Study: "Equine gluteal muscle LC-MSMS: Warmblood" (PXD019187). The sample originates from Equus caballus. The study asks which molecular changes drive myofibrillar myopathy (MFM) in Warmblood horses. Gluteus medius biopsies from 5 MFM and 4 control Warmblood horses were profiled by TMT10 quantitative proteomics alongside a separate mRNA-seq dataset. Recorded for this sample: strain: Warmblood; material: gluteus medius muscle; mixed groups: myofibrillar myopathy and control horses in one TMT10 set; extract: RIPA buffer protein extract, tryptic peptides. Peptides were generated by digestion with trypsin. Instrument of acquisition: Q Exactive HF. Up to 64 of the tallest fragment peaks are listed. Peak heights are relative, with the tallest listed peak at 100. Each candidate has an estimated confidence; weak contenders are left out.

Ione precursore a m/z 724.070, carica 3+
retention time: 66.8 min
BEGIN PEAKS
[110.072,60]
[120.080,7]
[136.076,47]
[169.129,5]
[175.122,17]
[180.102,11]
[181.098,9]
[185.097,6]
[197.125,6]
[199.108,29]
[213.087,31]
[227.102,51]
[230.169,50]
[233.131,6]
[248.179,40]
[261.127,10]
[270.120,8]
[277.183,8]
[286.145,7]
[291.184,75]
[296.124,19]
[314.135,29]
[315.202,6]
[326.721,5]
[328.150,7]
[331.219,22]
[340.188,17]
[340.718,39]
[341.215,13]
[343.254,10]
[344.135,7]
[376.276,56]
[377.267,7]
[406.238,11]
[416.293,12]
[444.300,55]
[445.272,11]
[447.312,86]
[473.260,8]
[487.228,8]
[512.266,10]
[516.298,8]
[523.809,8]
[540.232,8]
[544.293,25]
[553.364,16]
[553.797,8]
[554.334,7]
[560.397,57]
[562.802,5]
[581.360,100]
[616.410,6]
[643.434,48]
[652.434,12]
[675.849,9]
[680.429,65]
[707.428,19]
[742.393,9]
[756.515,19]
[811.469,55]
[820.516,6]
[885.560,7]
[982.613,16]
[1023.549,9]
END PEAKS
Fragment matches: 110.07 [immonium H], 181.10 [internal-TP-H2O], 199.11 [internal-TP], 213.09 [internal-PD], 227.10 [internal-PE], 230.17 [intact tag], 233.13 [internal-IM(ox)-CO], 261.13 [internal-IM(ox)], 291.18 [b3²⁺], 296.12 [internal-PDT-H2O], 314.14 [internal-PDT], 328.15 [internal-TPE], 331.22 [b1], 340.19 [internal-PEI], 340.72 [b4²⁺], 376.28 [y1], 406.24 [b5²⁺], 444.30 [b2], 447.31 [y2], 523.81 [y7²⁺], 540.23 [internal-PDTPE], 553.36 [a3], 553.80 [b8-H2O²⁺], 560.40 [y3], 562.80 [b8²⁺], 581.36 [b3], 643.43 [y4-CH4SO], 652.43 [a4], 675.85 [b10²⁺], 680.43 [b4], 707.43 [y4], 756.52 [y5-CH4SO], 811.47 [b5], 820.52 [y5], 885.56 [y6-CH4SO], 982.61 [y7-CH4SO], 1023.55 [b7]
Assignment: (tmt)-TIHVMPDTPEIM(ox)LAK(tmt) [0.99]
Mods: a TMT 6/10/11-plex tag on the N-terminus, oxidation on M12 and a TMT 6/10/11-plex tag on K15; Monoisotopic mass: 2169.1943 Da; Intensity explained: 78%; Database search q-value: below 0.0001; Species: Equus caballus; Residues whose order the peaks leave open: P6-D7, P9-E10